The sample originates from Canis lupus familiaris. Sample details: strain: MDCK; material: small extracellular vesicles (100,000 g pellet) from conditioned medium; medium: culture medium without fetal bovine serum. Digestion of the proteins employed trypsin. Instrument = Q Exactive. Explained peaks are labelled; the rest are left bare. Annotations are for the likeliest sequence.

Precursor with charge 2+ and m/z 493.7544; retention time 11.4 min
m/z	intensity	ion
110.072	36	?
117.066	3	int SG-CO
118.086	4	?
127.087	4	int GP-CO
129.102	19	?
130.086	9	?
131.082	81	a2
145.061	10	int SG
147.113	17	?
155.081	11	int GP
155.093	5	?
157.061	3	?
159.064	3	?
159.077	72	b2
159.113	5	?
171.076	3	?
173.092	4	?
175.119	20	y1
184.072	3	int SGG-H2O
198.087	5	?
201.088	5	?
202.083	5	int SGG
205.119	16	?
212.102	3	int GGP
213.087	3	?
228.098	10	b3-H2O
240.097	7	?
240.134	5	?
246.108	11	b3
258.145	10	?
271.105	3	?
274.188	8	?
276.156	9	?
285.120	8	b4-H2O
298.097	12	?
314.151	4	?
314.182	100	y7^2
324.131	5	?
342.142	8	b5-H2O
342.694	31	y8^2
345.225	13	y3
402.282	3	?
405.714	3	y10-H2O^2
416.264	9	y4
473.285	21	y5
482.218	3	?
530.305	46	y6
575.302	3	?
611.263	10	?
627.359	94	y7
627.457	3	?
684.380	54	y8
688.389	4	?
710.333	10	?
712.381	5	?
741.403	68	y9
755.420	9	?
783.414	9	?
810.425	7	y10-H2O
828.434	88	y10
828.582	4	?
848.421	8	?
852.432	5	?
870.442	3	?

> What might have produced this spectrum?
SASGGPGGAGIR, probability 0.99

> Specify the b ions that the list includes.
b2 and b3.

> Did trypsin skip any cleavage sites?
Missed cleavages: none.

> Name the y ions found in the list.
y1, y3, y4, y5, y6, y7, y8, y9 and y10.

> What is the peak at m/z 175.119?
m/z 175.119 corresponds to y1, i.e. the last residue (R), charge 1+.